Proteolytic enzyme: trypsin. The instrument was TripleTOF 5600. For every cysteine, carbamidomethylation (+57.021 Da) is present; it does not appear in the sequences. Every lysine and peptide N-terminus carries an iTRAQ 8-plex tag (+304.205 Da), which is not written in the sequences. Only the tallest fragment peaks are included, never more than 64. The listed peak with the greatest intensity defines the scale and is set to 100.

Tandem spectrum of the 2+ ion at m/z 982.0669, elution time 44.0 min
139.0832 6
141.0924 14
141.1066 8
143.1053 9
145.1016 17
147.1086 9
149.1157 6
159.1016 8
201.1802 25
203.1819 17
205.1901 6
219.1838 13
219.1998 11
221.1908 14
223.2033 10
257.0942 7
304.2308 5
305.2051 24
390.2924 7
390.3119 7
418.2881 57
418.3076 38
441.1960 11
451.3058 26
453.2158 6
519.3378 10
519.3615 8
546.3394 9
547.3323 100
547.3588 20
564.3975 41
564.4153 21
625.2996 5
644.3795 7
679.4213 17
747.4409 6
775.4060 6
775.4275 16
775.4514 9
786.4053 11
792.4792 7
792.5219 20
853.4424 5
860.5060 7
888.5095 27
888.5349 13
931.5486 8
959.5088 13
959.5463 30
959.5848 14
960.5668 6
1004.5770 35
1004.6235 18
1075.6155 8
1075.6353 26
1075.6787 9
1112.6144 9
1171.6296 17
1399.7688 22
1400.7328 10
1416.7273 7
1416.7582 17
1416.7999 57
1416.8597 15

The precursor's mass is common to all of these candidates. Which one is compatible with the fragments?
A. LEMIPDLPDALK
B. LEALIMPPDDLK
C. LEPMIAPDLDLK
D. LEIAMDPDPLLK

C, sequence LEPMIAPDLDLK. Matched b and y ions: 6 for A, 5 for B, 13 for C and 4 for D.

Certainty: very high
Fragment annotation: a1 (390.2924), b1 (418.2881), internal PDLD (441.1960), y1 (451.3058), a2 (519.3378), b2 (547.3323), y2 (564.3975), internal PMIAPD (625.2996), b3 (644.3795), y3 (679.4213), b4 (775.4275), y4 (792.5219), b5 (888.5095), a6 (931.5486), b6 (959.5463), y6 (1004.5770), y7 (1075.6353), b8 (1171.6296), b10 (1399.7688), y10 (1416.7999)